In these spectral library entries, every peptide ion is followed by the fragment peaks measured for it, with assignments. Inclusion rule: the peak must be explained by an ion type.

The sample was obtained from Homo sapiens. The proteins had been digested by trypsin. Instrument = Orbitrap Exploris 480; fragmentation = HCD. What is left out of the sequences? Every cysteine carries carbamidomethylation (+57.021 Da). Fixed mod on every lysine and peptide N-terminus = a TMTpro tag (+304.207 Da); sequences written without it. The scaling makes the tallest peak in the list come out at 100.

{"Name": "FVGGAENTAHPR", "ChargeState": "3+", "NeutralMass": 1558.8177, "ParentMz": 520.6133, "Mz": [110.071, 112.087, 120.081, 158.092, 175.119, 205.119, 255.145, 272.171, 305.214, 409.230, 424.288, 452.282, 480.267, 551.351, 581.315, 608.372, 665.394, 678.331, 695.358, 708.436, 736.431, 807.375, 824.400, 865.474, 1009.480], "relInt": [69, 7, 9, 10, 57, 9, 20, 71, 25, 26, 22, 100, 34, 26, 29, 22, 80, 13, 36, 14, 33, 10, 13, 13, 10], "label": ["immonium H", "immonium R-NH3", "immonium F", "y1-NH3", "y1", "y3^2+", "y2-NH3", "y2", "intact tag", "y3", "a1", "b1", "y4", "b2", "y5", "b3", "b4", "y6-NH3", "y6", "a5", "b5", "y7-NH3", "y7", "b6", "y10"]}
Match probability: 0.99

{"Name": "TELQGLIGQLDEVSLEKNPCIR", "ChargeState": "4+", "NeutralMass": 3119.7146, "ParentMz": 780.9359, "Mz": [175.119, 186.087, 245.077, 299.171, 305.214, 406.262, 535.305, 545.287, 630.378, 648.389, 659.331, 710.899, 760.432, 760.935, 776.448, 824.954, 833.469, 882.468, 918.558, 939.008, 946.554, 1031.550, 1420.792], "relInt": [20, 23, 9, 14, 15, 10, 51, 20, 7, 37, 9, 19, 9, 10, 24, 15, 100, 18, 15, 10, 42, 19, 9], "label": ["y1", "int. QG", "int. DE", "int. LQG", "intact tag", "b1", "b2", "y4", "b3-H2O", "b3", "y5", "y9^2+", "y10^2+", "y10^2+ isotope", "b4", "y11^2+", "b5", "y12^2+", "a6", "y13^2+", "b6", "y15^2+", "y9"]}
Match probability: 0.99

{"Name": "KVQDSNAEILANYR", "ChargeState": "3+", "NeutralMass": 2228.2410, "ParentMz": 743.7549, "Mz": [136.076, 158.092, 175.119, 305.214, 321.156, 338.182, 369.261, 523.262, 540.339, 636.346, 640.877, 676.395, 740.916, 749.429, 797.457, 878.473, 949.510, 1063.554, 1150.585, 1265.613, 1393.669, 1492.740], "relInt": [17, 14, 61, 33, 12, 10, 18, 20, 23, 22, 20, 18, 52, 31, 14, 15, 23, 14, 100, 25, 20, 34], "label": ["immonium Y", "y1-NH3", "y1", "intact tag", "y2-NH3", "y2", "b1^2+", "y4", "b4^2+", "y5", "b6^2+", "b7^2+", "b8^2+", "y6", "b9^2+", "y7", "y8", "y9", "y10", "y11", "y12", "y13"]}
Match probability: 0.99

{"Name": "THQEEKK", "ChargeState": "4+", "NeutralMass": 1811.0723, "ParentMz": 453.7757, "Mz": [110.071, 266.125, 272.164, 305.215, 336.193, 378.268, 400.715, 406.262, 442.314, 451.320, 506.837, 515.326, 525.309, 543.321, 562.353, 571.358, 635.388], "relInt": [100, 5, 12, 23, 13, 11, 9, 62, 11, 23, 10, 14, 8, 36, 6, 18, 4], "label": ["immonium H", "int. HQ", "b2^2+", "intact tag", "b3^2+", "a1", "b4^2+", "b1", "y2^2+", "y1", "y3^2+", "a2", "b2-H2O", "b2", "y4-H2O^2+", "y4^2+", "y5^2+"]}
Match probability: 0.99